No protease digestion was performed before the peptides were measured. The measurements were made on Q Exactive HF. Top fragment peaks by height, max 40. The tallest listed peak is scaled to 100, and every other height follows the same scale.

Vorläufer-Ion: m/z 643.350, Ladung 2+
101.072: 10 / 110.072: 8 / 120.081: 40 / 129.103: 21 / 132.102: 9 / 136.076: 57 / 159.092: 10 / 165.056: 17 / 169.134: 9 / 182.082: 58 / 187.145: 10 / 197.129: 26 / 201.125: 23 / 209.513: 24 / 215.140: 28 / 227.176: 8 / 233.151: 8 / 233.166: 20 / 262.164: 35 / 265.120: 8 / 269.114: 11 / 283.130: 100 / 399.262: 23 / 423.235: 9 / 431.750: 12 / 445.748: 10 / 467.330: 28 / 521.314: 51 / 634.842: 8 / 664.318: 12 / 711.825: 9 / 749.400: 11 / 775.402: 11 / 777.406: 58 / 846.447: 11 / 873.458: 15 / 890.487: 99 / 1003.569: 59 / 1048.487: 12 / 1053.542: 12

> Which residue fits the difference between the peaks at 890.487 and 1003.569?
Difference 113.082, in line with leucine or isoleucine (L/I) (residue mass 113.084).

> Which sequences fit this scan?
GQQVHNLLLTY
Match probability: 99%
Alternatives: -

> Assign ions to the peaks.
101.072 imm. Q, 110.072 imm. H, 136.076 imm. Y, 182.082 y1, 187.145 LT-CO internal, 197.129 LT-H2O internal, 215.140 LT internal, 227.176 LL internal, 265.120 y2-H2O, 283.130 y2, 445.748 b8++, 634.842 prec-NH3++, 664.318 b6, 777.406 b7, 873.458 b8-NH3, 890.487 b8, 1003.569 b9

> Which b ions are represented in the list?
b6, b7, b8 and b9.

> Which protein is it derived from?
ADP-ribosylation factor-like protein 6-interacting protein 1 (ARL6IP1, Q15041), residues 152 to 162.

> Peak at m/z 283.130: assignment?
The ion y2 accounts for m/z 283.130: the last 2 residues (TY), charge 1+.

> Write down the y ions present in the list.
y1 and y2.